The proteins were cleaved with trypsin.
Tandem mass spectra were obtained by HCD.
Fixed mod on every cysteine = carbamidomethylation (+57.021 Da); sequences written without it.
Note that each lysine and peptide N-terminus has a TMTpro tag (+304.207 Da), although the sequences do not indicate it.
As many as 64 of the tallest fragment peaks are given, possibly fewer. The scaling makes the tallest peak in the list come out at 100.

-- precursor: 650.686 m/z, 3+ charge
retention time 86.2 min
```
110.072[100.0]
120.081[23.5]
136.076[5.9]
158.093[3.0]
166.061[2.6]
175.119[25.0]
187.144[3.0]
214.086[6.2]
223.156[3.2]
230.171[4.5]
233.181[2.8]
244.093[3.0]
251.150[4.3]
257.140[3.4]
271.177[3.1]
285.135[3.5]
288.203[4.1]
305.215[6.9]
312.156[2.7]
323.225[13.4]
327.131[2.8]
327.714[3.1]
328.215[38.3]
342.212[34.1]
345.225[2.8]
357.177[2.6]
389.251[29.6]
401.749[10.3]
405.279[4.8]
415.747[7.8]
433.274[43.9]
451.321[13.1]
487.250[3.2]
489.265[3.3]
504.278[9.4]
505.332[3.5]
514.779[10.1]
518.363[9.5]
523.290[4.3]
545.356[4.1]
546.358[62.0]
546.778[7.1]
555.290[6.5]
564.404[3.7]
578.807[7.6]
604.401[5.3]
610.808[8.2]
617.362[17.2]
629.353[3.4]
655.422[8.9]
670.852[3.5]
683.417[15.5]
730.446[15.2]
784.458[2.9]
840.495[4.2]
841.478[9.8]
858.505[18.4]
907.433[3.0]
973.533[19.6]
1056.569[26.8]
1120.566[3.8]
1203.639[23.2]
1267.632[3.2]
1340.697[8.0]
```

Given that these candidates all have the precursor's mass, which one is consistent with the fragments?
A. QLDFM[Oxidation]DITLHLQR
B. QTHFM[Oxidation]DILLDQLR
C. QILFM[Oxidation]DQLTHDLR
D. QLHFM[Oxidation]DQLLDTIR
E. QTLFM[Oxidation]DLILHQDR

D, peptide QLHFM[Oxidation]DQLLDTIR. Matched ions (b and y): 3 for A, 3 for B, 4 for C, 18 for D and 2 for E.

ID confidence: 99%
Annotated peaks:
| m/z | ion |
|---|---|
| 110.072 | H immonium |
| 120.081 | F immonium |
| 158.093 | y1-NH3 |
| 175.119 | y1 |
| 223.156 | internal LH-CO |
| 244.093 | internal DQ |
| 251.150 | internal LH |
| 257.140 | internal HF-CO |
| 271.177 | y2-NH3 |
| 285.135 | internal HF |
| 288.203 | y2 |
| 305.215 | intact tag |
| 342.212 | b3^2+ |
| 357.177 | internal DQL |
| 389.251 | y3 |
| 405.279 | a1 |
| 415.747 | b4^2+ |
| 433.274 | b1 |
| 487.250 | y4-NH3 |
| 489.265 | b5^2+ |
| 504.278 | y4 |
| 518.363 | a2 |
| 546.358 | b2 |
| 546.778 | b6^2+ |
| 610.808 | b7^2+ |
| 617.362 | y5 |
| 629.353 | p-CH4SO^3+ |
| 655.422 | a3 |
| 683.417 | b3 |
| 730.446 | y6 |
| 840.495 | y7-H2O |
| 841.478 | y7-NH3 |
| 858.505 | y7 |
| 973.533 | y8 |
| 1056.569 | y9-CH4SO |
| 1120.566 | y9 |
| 1203.639 | y10-CH4SO |
| 1267.632 | y10 |
| 1340.697 | y11-CH4SO |